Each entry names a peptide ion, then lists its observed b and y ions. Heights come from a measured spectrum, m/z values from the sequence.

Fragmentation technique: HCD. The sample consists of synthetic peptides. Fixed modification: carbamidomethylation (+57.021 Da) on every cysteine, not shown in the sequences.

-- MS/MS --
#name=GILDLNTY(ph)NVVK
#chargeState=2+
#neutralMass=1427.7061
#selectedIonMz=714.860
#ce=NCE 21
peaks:
147.1128=14 = y1
171.1128=18 = b2
246.1812=10 = y2
284.1969=25 = b3
345.2496=2 = y3
399.2238=30 = b4
459.2926=5 = y4
512.3079=35 = b5
515.7521=5 = y8(2+)
573.2656=8 = y9(2+)
626.3508=9 = b6
629.8076=100 = y10(2+)
686.3496=2 = y11(2+)
702.3222=18 = y5
727.3985=7 = b7
803.3699=28 = y6
917.4128=63 = y7
970.4282=3 = b8
1030.4969=25 = y8
1145.5238=46 = y9
1183.5394=6 = b10
1258.6079=9 = y10
1282.6079=8 = b11

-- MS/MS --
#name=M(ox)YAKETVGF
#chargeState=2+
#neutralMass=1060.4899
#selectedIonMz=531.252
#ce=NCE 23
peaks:
166.0863=38 = y1
223.1077=100 = y2
311.1060=19 = b2
322.1761=6 = y3
382.1431=9 = b3
420.2020=6 = b7(2+)
448.7128=12 = b8(2+)
680.3614=16 = y6
740.3284=16 = b6
751.3985=41 = y7
839.3968=72 = b7
896.4182=31 = b8
914.4618=9 = y8

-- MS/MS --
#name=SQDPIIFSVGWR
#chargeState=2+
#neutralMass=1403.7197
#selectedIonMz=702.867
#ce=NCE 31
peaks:
175.1190=10 = y1
216.0979=46 = b2
331.1248=37 = b3
361.1983=2 = y2
418.2197=14 = y3
428.1776=6 = b4
517.2881=10 = y4
537.8083=15 = y9(2+)
541.2617=9 = b5
595.3218=2 = y10(2+)
604.3202=28 = y5
654.3457=7 = b6
751.3886=77 = y6
801.4141=2 = b7
864.4727=55 = y7
977.5567=15 = y8
1074.6095=100 = y9
1189.6365=55 = y10

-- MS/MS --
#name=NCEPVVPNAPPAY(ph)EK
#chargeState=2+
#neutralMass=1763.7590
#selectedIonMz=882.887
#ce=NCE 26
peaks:
275.0808=22 = b2
404.1234=32 = b3
501.1762=3 = b4
519.1851=1 = y3
533.7339=1 = y9(2+)
600.2446=14 = b5
681.3287=11 = y12(2+)
687.2750=3 = y5
699.3130=27 = b6
745.8500=3 = y13(2+)
784.3277=33 = y6
855.3648=5 = y7
969.4077=3 = y8
981.4459=7 = b9
1066.4604=100 = y9
1165.5289=11 = y10
1264.5973=3 = y11
1361.6501=29 = y12

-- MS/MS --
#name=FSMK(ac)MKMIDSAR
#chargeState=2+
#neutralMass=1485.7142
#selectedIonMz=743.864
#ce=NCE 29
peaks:
175.1190=23 = y1
235.1077=23 = b2
333.1881=95 = y3
448.2150=24 = y4
536.2537=35 = b4
561.2991=95 = y5
626.8141=91 = y10(2+)
667.2942=6 = b5
670.3302=63 = y11(2+)
692.3396=100 = y6
820.4346=96 = y7
926.4297=18 = b7
951.4750=100 = y8
1039.5137=7 = b8
1121.5806=46 = y9
1154.5406=19 = b9
1252.6211=7 = y10

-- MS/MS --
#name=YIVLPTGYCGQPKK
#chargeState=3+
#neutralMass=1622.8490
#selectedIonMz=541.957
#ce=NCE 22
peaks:
277.1547=25 = b2
372.2605=1 = y3
376.2231=9 = b3
489.3072=2 = b4
568.2819=72 = y10(2+)
624.8239=26 = y11(2+)
674.3581=100 = y12(2+)
730.9001=7 = y13(2+)
937.4560=1 = y8
1135.5564=4 = y10

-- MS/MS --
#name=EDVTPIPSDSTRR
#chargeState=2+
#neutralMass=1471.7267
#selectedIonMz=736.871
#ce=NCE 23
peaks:
175.1190=5 = y1
245.0768=2 = b2
344.1452=3 = b3
409.7094=4 = y7(2+)
445.1929=5 = b4
514.7778=18 = y9(2+)
519.2997=16 = y4
542.2457=2 = b5
565.3016=8 = y10(2+)
614.8359=100 = y11(2+)
655.3297=5 = b6
672.3493=14 = y12(2+)
818.4115=7 = y7
954.4415=4 = b9
1028.5483=5 = y9
1298.6223=2 = b12